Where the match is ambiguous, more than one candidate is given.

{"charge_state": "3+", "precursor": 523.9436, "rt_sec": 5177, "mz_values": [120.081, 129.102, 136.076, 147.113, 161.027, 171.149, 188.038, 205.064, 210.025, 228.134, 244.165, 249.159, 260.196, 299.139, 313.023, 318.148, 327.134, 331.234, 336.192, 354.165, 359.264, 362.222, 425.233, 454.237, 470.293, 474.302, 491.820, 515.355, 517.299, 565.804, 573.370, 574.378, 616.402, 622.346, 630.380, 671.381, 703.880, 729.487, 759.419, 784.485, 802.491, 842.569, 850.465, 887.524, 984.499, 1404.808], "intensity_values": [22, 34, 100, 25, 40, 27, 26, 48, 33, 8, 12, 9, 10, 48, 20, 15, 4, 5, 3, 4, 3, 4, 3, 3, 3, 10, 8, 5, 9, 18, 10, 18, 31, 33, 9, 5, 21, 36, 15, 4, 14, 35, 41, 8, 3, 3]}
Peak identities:
m/z 147.11: y1
m/z 260.20: y2
m/z 331.23: y3
m/z 517.30: y5
m/z 630.38: y6
m/z 759.42: y7
m/z 887.52: y8
m/z 565.80: y10^2
m/z 622.35: y11^2
m/z 703.88: y12^2
m/z 327.13: b2
m/z 129.10: y1-H2O
m/z 299.14: a2
m/z 136.08: Y immonium
Possible identities:
1) YYLNEKELGEALK [very high]
Modified residues: none
Monoisotopic mass: 1568.8086 Da
Matched intensity: 40%
Protein's organism: Caenorhabditis elegans

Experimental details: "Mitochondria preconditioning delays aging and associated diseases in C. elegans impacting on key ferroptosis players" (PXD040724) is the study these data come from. The origin of the sample is Caenorhabditis elegans. Recorded for this sample: material: whole worms; extract: tryptic digest of worm lysate. Digestion of the proteins employed trypsin. MS instrument: Q Exactive.